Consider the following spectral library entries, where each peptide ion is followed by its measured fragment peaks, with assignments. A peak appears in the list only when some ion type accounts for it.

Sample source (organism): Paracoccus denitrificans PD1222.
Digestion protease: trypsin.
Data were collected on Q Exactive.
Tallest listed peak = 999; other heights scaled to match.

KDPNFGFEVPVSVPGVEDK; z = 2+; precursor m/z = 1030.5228
147.113 58 y1
155.082 24 int. PG
212.104 83 int. PN
213.087 14 int. DP
226.119 25 b2-H2O
244.130 61 b2
254.150 24 int. VPG
262.140 74 y2
341.182 16 b3
359.171 82 int. PNF
373.173 83 y3-H2O
383.192 59 int. PGVE
391.186 100 y3
438.201 15 b4-NH3
498.220 153 int. PGVED
547.272 22 y5
563.261 27 int. PNFGF
602.294 58 b5
626.313 75 y6-H2O
644.326 999 y6
659.316 18 b6
692.301 50 int. PNFGFE
743.394 58 y7
806.383 72 b7
830.429 83 y8
908.957 52 y17^2
918.402 19 b8-NH3
935.427 77 b8
1017.468 53 b9-NH3
1026.549 371 y10
1034.494 184 b9
1125.614 92 y11
1254.652 32 y12
1317.639 30 b12
1398.704 52 b13-H2O
1416.716 144 b13
1458.746 78 y14
1605.811 27 y15
Confidence: 99%